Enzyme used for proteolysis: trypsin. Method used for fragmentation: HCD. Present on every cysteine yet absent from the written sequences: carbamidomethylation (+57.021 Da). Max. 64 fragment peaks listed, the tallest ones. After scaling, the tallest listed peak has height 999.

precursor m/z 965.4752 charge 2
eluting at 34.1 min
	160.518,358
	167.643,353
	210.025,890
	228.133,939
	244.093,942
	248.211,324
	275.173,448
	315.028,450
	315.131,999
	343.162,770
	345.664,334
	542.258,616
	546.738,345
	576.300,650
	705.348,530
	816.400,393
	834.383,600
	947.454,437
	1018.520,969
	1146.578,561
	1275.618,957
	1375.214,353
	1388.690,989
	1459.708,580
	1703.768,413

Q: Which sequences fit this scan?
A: VQDQAIEQAIEETAEQK
Chance of being right: 99%

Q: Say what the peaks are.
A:
228.13,b2
244.09,internal QD
275.17,y2
315.13,internal DQA
343.16,b3
542.26,b5
576.30,y5
705.35,y6
834.38,y7
947.45,y8
1018.52,y9
1146.58,y10
1275.62,y11
1388.69,y12
1459.71,y13

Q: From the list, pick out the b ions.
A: b2, b3 and b5.

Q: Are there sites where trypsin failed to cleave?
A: No, none.

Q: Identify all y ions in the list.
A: y2, y5, y6, y7, y8, y9, y10, y11, y12 and y13.